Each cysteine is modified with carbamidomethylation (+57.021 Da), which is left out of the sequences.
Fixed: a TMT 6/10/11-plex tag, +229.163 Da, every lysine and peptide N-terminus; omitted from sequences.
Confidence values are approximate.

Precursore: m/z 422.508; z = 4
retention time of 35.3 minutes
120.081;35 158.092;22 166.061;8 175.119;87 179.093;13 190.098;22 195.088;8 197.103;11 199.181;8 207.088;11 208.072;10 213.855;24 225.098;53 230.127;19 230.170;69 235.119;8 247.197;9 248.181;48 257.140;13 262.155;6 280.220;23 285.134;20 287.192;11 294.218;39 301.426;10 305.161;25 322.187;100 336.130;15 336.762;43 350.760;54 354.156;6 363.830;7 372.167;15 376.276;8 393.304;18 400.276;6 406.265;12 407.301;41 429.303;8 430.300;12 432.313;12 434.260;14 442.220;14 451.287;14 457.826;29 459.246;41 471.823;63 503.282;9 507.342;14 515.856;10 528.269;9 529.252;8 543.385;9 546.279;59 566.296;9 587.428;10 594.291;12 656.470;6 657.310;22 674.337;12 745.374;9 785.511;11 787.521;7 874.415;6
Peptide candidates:
  KLLEAQSHFR: 0.99
Modifications: only the fixed ones | Molecular formula: C71[13C]8H129N19[15N]2O19 | Calculated mass: 1685.9983 Da | Matched intensity: 65% | Backbone bonds with an ion: 9 of 9 | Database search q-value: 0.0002 | Protein: Spectrin alpha chain, non-erythrocytic 1 (Sptan1, P16546) | Protein positions: 2078-2087
Ions assigned:
  322.187 y2
  175.119 y1
  230.170 intact tag
  471.823 b4^2+
  546.279 y4
  350.760 b2^2+
  225.098 SH internal
  459.246 y3
  407.301 b3^2+
  294.218 b1^2+
  120.081 imm(F)
  305.161 y2-NH3
  158.092 y1-NH3
  657.310 y5-NH3
  285.134 HF internal
  230.127 y3^2+
  372.167 SHF internal
  507.342 b5^2+
  442.220 y3-NH3
  257.140 HF-CO internal
  674.337 y5
  207.088 SH-H2O internal
  197.103 SH-CO internal
  587.428 b1
  528.269 y4-H2O
  745.374 y6
  529.252 y4-NH3
  354.156 SHF-H2O internal
  874.415 y7

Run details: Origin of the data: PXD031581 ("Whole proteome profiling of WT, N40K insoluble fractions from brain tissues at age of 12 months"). Taxon: Mus musculus. Sample details: run type: fraction series; material: hippocampus; time: 12 months of age; extract: RIPA-insoluble fraction (8 M urea, 2% SDS); tmt mix: wild type and N40K transgenic; fraction: 33. The proteins had been digested by trypsin. Mass spectrometer: Q Exactive HF. Fragmentation method: HCD.